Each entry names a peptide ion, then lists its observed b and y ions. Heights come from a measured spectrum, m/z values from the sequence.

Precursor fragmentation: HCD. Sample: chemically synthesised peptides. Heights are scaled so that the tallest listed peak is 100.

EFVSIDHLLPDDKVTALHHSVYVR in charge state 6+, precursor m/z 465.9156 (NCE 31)
175.119:22 <y1>
274.187:19 <y2>
277.118:6 <b2>
337.523:2 <y8^3>
380.709:63 <y6^2>
437.251:55 <y3>
449.238:36 <y7^2>
470.605:12 <y12^3>
505.780:10 <y8^2>
508.948:44 <y13^3>
536.319:19 <y4>
541.299:25 <y9^2>
547.290:9 <y14^3>
576.303:3 <b5>
576.308:3 <b10^2>
579.641:100 <y15^3>
591.823:86 <y10^2>
617.336:14 <y16^3>
623.351:65 <y5>
641.357:57 <y11^2>
655.030:5 <y17^3>
691.330:7 <b6>
691.335:7 <b12^2>
705.404:12 <y12^2>
739.059:3 <y19^3>
760.410:42 <y6>
762.918:11 <y13^2>
820.431:9 <y14^2>
868.958:11 <y15^2>
897.469:12 <y7>
925.500:3 <y16^2>

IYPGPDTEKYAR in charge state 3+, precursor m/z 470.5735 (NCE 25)
175.119:1 <y1>
246.156:1 <y2>
269.161:1 <y4^2>
277.155:8 <b2>
384.206:1 <y6^2>
409.219:1 <y3>
441.719:1 <y7^2>
490.246:8 <y8^2>
518.757:8 <y9^2>
537.314:1 <y4>
567.283:100 <y10^2>
648.815:3 <y11^2>
666.357:1 <y5>
767.405:2 <y6>
882.432:1 <y7>
979.484:1 <y8>
1036.506:1 <y9>

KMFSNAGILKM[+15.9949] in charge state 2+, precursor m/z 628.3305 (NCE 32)
166.053:69 <y1>
260.143:17 <b2>
294.148:87 <y2>
368.676:2 <b7^2>
407.232:45 <y3>
425.218:4 <b8^2>
494.243:5 <b4>
520.316:5 <y4>
577.338:22 <y5>
608.286:7 <b5>
648.375:15 <y6>
679.323:12 <b6>
736.345:29 <b7>
762.418:10 <y7>
849.429:100 <b8>
849.450:100 <y8>
962.513:66 <b9>
996.518:45 <y9>
1090.608:12 <b10>
1127.559:21 <y10>

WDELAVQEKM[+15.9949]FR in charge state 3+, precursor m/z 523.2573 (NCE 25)
175.119:1 <y1>
299.163:2 <y4^2>
302.114:13 <b2>
322.187:2 <y2>
363.684:1 <y5^2>
427.713:6 <y6^2>
431.156:5 <b3>
469.223:3 <y3>
477.247:16 <y7^2>
512.766:55 <y8^2>
544.240:1 <b4>
569.308:41 <y9^2>
597.318:5 <y4>
615.277:1 <b5>
633.829:77 <y10^2>
691.343:100 <y11^2>
697.326:2 <b11^2>
714.346:1 <b6>
726.360:7 <y5>
854.419:7 <y6>
953.487:3 <y7>
1024.524:2 <y8>

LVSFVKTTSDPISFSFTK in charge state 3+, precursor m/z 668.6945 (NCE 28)
147.113:10 <y1>
213.160:35 <b2>
300.192:5 <b3>
463.753:32 <y8^2>
482.261:9 <y4>
588.319:5 <b11^2>
629.329:15 <y5>
716.361:57 <y6>
729.877:13 <y13^2>
779.412:7 <y14^2>
829.445:13 <y7>
852.946:9 <y15^2>
878.961:6 <b16^2>
896.462:100 <y16^2>
926.498:25 <y8>
945.996:10 <y17^2>
1078.578:21 <b10>
1229.605:6 <y11>
1330.652:8 <y12>

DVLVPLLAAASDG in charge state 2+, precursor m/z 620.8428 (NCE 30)
191.066:21 <y2>
215.103:67 <b2>
278.098:18 <y3>
328.187:100 <b3>
349.135:7 <y4>
420.173:6 <y5>
427.255:17 <b4>
491.210:7 <y6>
524.308:1 <b5>
604.294:3 <y7>
637.392:2 <b6>
717.378:1 <y8>
750.476:4 <b7>
814.430:25 <y9>
821.513:5 <b8>
892.550:3 <b9>
913.499:2 <y10>
963.587:1 <b10>

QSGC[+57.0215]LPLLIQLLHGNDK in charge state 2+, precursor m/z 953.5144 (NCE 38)
147.113:19 <y1>
216.098:28 <b2>
273.119:74 <b3>
376.183:18 <y3>
433.150:21 <b4>
433.204:45 <y4>
546.234:5 <b5>
570.263:100 <y5>
680.901:7 <y12^2>
683.347:47 <y6>
796.431:34 <y7>
924.490:18 <y8>
1037.574:34 <y9>
1150.658:17 <y10>
1263.742:8 <y11>
1360.795:73 <y12>